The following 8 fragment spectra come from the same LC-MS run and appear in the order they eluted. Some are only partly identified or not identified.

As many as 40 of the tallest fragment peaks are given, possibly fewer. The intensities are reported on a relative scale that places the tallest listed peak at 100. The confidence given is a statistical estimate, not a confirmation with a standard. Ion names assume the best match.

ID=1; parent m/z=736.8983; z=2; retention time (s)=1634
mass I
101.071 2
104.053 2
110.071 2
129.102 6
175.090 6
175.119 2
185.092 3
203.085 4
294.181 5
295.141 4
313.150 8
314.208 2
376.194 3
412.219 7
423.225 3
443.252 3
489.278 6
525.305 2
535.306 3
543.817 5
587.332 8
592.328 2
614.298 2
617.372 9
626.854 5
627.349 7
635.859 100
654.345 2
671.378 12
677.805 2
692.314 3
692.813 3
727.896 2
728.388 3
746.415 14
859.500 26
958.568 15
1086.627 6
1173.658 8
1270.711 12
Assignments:
175.119 y1
376.194 y3
489.278 y4
617.372 y5
746.415 y6
859.500 y7
958.568 y8
1086.627 y9
543.817 y9 2+
1173.658 y10
587.332 y10 2+
1270.711 y11
635.859 y11 2+
671.378 y12 2+
203.085 b2
614.298 b6
535.306 y9-NH3 2+
626.854 y11-H2O 2+
627.349 y11-NH3 2+
175.090 a2
727.896 p-H2O 2+
728.388 p-NH3 2+
185.092 int PS
295.141 int PSQ-H2O
313.150 int PSQ
412.219 int PSQV
525.305 int PSQVL
654.345 int PSQVLE
101.071 imm. Q
104.053 imm. M
Match: MAPSQVLEKLNSR, high
Precursor error: +0.2 ppm
Cleavages seen: 11 of 12
Protein's organism: Akkermansia muciniphila
Stretches of unproven order: N11-S12

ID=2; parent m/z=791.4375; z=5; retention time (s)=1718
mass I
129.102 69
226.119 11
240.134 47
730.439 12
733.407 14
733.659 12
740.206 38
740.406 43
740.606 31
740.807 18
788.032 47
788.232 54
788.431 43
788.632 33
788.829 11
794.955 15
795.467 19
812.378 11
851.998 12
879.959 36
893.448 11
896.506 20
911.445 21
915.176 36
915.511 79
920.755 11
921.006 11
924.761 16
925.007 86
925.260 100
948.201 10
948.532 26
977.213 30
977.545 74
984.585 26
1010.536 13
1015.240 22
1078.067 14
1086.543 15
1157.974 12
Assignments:
984.585 y9
730.439 y13 2+
794.955 y14 2+
915.176 y26 3+
948.201 y27 3+
977.213 y28 3+
812.378 b7
911.445 b8
129.102 y1-H2O
240.134 b2-H2O
893.448 b8-H2O
788.032 p-NH3 5+
788.232 p-NH3 5+ isotope
788.431 p-NH3 5+ 2nd isotope
788.632 p-NH3 5+ 3rd isotope
915.511 y26 3+ isotope
948.532 y27 3+ isotope
977.545 y28 3+ isotope
Match: EKPQEAEVISVGTGGRDEKGALIEFTVKPGDRVLISK, low

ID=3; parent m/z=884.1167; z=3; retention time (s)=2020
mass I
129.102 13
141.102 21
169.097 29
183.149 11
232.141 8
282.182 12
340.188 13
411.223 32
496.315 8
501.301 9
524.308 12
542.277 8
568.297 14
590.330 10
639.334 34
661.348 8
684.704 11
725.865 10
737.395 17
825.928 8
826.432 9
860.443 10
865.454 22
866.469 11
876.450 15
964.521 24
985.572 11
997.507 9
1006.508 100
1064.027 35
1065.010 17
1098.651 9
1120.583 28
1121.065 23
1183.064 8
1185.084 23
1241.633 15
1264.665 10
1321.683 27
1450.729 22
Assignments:
232.141 y2
590.330 y5
737.395 y6
865.454 y7
964.521 y8
1264.665 y12
1321.683 y13
661.348 y13 2+
1450.729 y14
725.865 y14 2+
825.928 y16 2+
876.450 y17 2+
1006.508 y19 2+
1064.027 y20 2+
1185.084 y22 2+
1241.633 y23 2+
860.443 y24 3+
169.097 b2
282.182 b3
411.223 b4
524.308 b5
639.334 b6
997.507 y19-H2O 2+
141.102 a2
496.315 a5
340.188 int PIE
568.297 int PIELD
826.432 y16 2+ isotope
Match: APIELDPYTTVEGGSGVVQFTKEGR, high
Precursor error: -0.1 ppm
Cleavages seen: 16 of 24
Protein's organism: Akkermansia muciniphila
Stretches of unproven order: P7-Y8, T10-V11, G14-V17, T21-E23, G24-R25

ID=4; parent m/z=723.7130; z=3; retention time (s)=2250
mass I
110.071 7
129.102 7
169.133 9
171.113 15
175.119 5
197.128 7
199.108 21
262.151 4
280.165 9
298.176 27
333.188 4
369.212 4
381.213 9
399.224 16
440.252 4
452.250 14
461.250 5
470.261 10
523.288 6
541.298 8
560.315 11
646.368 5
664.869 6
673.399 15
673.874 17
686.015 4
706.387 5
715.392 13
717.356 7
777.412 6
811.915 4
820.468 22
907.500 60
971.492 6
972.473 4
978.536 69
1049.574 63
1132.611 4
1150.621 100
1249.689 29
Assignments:
175.119 y1
646.368 y6
777.412 y7
971.492 y9
686.015 y20 3+
972.473 b10
110.071 imm. H
Match: LSEAGKEDAALLGHMMLAVGR, fairly high
Precursor error: +4.1 ppm
Cleavages seen: 6 of 20
Protein's organism: Akkermansia muciniphila
Stretches of unproven order: S2-A10, G13-H14, M16-G20
Further peaks fit a co-eluting peptide: TPVTAASFLNLASR, charge 2, m/z 724.40; its peaks: b2 199.108, y2 262.151, b3 298.176, y3 333.188, b4 399.224, b5 470.261, b6 541.298, y5 560.315, y6 673.399, y7 820.468, y8 907.500, y9 978.536, y10 1049.574, y11 1150.621, y12 1249.689

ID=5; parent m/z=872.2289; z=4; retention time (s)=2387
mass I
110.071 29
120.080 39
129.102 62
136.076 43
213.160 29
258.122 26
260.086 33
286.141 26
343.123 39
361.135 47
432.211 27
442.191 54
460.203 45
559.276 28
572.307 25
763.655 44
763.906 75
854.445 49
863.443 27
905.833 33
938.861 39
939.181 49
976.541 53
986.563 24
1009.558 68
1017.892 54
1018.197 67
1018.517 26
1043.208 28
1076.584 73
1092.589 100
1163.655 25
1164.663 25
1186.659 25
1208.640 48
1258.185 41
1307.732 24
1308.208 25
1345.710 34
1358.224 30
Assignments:
1092.589 y9
1208.640 y21 2+
1258.185 y22 2+
1307.732 y23 2+
1358.224 y24 2+
905.833 y24 3+
938.861 y25 3+
976.541 y26 3+
1009.558 y27 3+
260.086 b3
361.135 b4
460.203 b5
559.276 b6
129.102 y1-H2O
343.123 b4-H2O
442.191 b5-H2O
854.445 b9-H2O
432.211 a5
213.160 int VL
120.080 imm. F
136.076 imm. Y
Match: SGDTVVLVTVVSATKVKEGQTFFPLSVEYKEK, fairly high
Precursor error: +4.6 ppm
Cleavages seen: 10 of 31
Protein's organism: Akkermansia muciniphila
Stretches of unproven order: S1-D3, S12-F23, P24-K32

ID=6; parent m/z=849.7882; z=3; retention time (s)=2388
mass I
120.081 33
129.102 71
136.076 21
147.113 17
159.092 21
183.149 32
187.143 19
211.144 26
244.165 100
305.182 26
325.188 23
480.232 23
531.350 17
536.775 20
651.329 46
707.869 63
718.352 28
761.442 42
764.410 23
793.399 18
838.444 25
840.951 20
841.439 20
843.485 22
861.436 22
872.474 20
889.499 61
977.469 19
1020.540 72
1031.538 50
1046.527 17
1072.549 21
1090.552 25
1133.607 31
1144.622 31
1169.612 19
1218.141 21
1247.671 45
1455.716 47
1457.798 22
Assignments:
147.113 y1
305.182 y3
531.350 y5
761.442 y7
889.499 y8
1020.540 y9
1247.671 y11
1457.798 y13
211.144 b2
718.352 b7
1090.552 b11
707.869 b14 2+
764.410 b15 2+
129.102 y1-H2O
872.474 y8-NH3
1072.549 b11-H2O
536.775 b11-H2O 2+
183.149 a2
325.188 int PIN
Match: IPADSPHIGTTPINLMQTELLGTK, fairly high
Precursor error: +0.5 ppm
Cleavages seen: 11 of 23
Protein's organism: Akkermansia muciniphila
Stretches of unproven order: I1-P2, A3-H7, I8-T11, P12-I13, T18-E19, G22-T23

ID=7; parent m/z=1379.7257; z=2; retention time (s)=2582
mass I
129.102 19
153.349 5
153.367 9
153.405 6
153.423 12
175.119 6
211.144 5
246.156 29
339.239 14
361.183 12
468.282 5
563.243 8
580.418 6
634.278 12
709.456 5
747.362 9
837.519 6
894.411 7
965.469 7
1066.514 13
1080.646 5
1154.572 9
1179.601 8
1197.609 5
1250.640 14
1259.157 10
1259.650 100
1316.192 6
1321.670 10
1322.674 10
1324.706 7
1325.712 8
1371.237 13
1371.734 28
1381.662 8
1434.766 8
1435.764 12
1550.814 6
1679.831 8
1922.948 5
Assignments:
175.119 y1
246.156 y2
361.183 y3
563.243 y5
634.278 y6
747.362 y7
965.469 y9
1066.514 y10
1179.601 y11
1250.640 y12
1321.670 y13
1434.766 y14
1259.157 y24 2+
339.239 b3
580.418 b5
709.456 b6
837.519 b7
1080.646 b10
1324.706 b12
1371.237 p-NH3 2+
211.144 int IP
468.282 int PLKE
1322.674 y13 isotope
1325.712 b12 isotope
1371.734 p-NH3 2+ isotope
1435.764 y14 isotope
Match: KIPLKEQGSVEDIAALTAFLASDDAR, fairly high
Precursor error: -6.5 ppm
Cleavages seen: 18 of 25
Protein's organism: Akkermansia muciniphila
Stretches of unproven order: K1-I2, L4-K5, G8-V10, E11-D12, A18-F19, S22-D23

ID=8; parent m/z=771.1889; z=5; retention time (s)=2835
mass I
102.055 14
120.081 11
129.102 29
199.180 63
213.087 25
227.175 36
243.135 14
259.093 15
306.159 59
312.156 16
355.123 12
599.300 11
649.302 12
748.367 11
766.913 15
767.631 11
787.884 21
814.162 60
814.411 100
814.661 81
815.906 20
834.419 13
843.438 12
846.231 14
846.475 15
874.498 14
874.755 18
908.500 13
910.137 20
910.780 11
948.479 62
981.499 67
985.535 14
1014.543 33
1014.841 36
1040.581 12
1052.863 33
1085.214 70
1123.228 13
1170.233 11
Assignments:
306.159 y2
649.302 y5
748.367 y6
815.906 y13 2+
910.137 y22 3+
948.479 y23 3+
981.499 y24 3+
1052.863 y26 3+
1085.214 y27 3+
1123.228 y28 3+
227.175 b2
599.300 b5
199.180 a2
213.087 int PD
243.135 int LE
259.093 int EE
312.156 int PDV
102.055 imm. E
Match: ILEENPDVVDEEELRSLLQPTRLYHDVVEDMR, fairly high
Precursor error: +0.9 ppm
Cleavages seen: 11 of 31
Protein's organism: Akkermansia muciniphila
Stretches of unproven order: D7-V8, E11-Q19, P20-D26, V28-D30, M31-R32

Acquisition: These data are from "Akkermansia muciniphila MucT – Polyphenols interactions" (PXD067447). The biological source of the sample is Akkermansia muciniphila ATCC BAA-835. Recorded for this sample: strain: MucT (ATCC BAA-835); material: cells; medium: basal medium; treatment: vehicle control; time: 21 h. Enzyme used for proteolysis: trypsin. Setup: Orbitrap Exploris 480, HCD.